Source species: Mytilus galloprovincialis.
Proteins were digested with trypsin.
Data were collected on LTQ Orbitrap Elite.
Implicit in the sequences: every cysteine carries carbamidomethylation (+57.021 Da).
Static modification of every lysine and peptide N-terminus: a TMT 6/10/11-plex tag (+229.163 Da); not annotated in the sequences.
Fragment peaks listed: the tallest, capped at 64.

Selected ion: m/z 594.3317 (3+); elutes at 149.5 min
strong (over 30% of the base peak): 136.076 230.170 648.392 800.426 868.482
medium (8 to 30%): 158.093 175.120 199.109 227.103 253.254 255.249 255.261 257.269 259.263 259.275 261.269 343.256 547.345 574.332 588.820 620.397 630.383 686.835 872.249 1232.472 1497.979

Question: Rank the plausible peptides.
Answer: LFGTYGIPETNALR [99%]

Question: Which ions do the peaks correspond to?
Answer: Imm-Y 136.076, y1-NH3 158.093, y1 175.120, PE-CO internal 199.109, PE internal 227.103, tag ion 230.170, b1 343.256, b3 547.345, y5 574.332, a4 620.397, b4-H2O 630.383, b4 648.392, y7 800.426, b6 868.482

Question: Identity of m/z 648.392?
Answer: m/z 648.392 represents b4, namely the first 4 residues (LFGT), charge 1+.

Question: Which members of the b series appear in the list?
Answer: b1, b3, b4 and b6.

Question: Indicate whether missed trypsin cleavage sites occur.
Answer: No missed sites.

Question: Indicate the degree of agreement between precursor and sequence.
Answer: The calculated m/z equals 594.3314; accordingly, the error equals +0.6 ppm.